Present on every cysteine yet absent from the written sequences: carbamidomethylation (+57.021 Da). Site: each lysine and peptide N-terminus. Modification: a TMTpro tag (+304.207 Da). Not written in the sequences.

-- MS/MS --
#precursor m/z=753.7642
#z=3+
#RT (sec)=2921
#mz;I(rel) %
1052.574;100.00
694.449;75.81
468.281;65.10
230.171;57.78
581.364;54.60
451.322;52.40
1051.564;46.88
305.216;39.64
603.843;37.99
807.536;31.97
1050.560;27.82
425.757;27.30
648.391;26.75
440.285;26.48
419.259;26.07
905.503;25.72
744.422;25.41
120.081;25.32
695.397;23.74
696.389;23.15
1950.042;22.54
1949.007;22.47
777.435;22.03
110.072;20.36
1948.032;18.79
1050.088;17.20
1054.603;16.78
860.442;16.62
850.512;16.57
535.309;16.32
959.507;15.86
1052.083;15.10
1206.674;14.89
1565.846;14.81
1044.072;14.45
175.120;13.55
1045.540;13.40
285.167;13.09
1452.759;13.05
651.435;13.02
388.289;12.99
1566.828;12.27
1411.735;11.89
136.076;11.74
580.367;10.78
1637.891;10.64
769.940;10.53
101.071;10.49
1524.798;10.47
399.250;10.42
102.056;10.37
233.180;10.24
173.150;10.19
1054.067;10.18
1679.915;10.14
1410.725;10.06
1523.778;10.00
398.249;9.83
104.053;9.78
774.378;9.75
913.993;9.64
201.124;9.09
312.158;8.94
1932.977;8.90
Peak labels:
y1 +K	451.322
y2 +E	580.367
y4 +RN	850.512
y4(2+)	425.757
y7 +LQD	1206.674
y7(2+)	603.843
y9 +MD	1452.759
b1 +Y	468.281
b2 +L	581.364
b3 +L	694.449
b4 +L	807.536
b11	1679.915
a1	440.285
imm. Q	101.071
imm. E	102.056
imm. M	104.053
imm. Y	136.076
intact tag	305.216
ID: YLLLMDLQDRNEK
Confidence in the match: 99%
Alternatives: none
PTMs: only the fixed ones | Explained intensity: 37% | Cleavages seen: 8 of 12 | Protein's organism: Mus musculus | Order taken from the database: M5-D6, L7-D9, R10-N11

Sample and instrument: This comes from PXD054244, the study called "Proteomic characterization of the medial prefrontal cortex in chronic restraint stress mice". Sampled organism(s): Mus musculus. Cleaved with trypsin. MS instrument: Orbitrap Fusion Lumos.